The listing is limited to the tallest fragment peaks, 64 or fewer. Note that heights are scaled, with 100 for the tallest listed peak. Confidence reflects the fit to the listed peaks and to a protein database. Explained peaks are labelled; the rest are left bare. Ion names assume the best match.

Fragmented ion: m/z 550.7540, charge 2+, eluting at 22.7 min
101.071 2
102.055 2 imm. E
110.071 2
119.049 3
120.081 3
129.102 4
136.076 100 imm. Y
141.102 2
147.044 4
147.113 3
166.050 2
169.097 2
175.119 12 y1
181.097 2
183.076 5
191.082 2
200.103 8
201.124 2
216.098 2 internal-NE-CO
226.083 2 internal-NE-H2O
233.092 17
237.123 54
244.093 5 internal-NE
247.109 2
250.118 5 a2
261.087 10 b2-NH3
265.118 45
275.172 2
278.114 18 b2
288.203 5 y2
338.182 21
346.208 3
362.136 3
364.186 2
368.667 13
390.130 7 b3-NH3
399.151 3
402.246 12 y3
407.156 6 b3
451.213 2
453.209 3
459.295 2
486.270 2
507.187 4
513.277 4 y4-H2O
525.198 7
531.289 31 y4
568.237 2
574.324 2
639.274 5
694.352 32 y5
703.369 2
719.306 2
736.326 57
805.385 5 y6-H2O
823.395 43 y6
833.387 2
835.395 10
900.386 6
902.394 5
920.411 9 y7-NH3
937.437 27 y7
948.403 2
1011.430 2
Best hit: YNEYENLR
Match confidence: 0.99
Alternative assignments: none found
Modifications: none | Calculated monoisotopic mass: 1099.4934 Da | Backbone bonds with an ion: 7 of 7 | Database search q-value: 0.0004 | From protein: Proteasome subunit alpha (prcA, A0A2M9SNJ1) | Location: 68-75 | Organism: Streptomyces albidoflavus | Residues whose order the peaks leave open: none
Looks chimeric with: TYVPADDYR (2+), giving b2 265.118, y2 338.182, b3 364.186, y3 453.209, y4 568.237, y5 639.274, y6 736.326, y7 835.395

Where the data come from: Proteolytic enzyme: trypsin. For these measurements the instrument was Orbitrap Exploris 480 and fragmentation was done by HCD.